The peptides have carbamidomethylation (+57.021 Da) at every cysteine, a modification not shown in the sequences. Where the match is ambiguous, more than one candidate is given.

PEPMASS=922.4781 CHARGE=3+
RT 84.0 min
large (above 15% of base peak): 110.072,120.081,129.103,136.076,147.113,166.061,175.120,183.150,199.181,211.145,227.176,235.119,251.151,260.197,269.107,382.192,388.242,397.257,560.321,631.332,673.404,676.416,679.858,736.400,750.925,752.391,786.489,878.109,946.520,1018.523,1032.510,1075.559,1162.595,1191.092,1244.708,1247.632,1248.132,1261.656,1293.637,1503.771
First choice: KTPHLVNLNEDPLMSECLLYHIK via the M+1 peak
Certainty: 90%
Modifications: only the fixed ones
Elemental formula: C123H198N32O36S2
Theoretical neutral mass: 2763.4088 Da
Source protein: Kinesin-like protein KIF1C (KIF1C, O43896)
Order taken from the database: K1-V6, N7-D11
Annotated peaks: y9 = 1162.595 | y1-18 = 129.103 | y10 = 1293.637 | y4 = 560.321 | b11 = 1261.656 | y12(2+) = 752.391 | internal-LL-28 = 199.181 | b11(2+) = 631.332 | b12(2+) = 679.858 | y3 = 397.257 | y7 = 946.520 | y1 = 147.113 | internal-PL-28 = 183.150 | H immonium = 110.072 | y12 = 1503.771 | internal-PL = 211.145 | y2 = 260.197 | b13(2+) = 736.400 | y5 = 673.404 | internal-LL = 227.176 | Y immonium = 136.076 | y8 = 1075.559 | internal-PH = 235.119 | internal-HL = 251.151 | y6 = 786.489 | b6 = 676.416

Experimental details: The sample comes from Homo sapiens. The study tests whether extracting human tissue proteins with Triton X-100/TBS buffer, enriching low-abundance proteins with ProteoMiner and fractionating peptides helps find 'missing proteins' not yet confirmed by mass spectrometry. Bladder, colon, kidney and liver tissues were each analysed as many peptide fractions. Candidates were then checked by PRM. The peptides result from digestion with trypsin. Fragmented by HCD.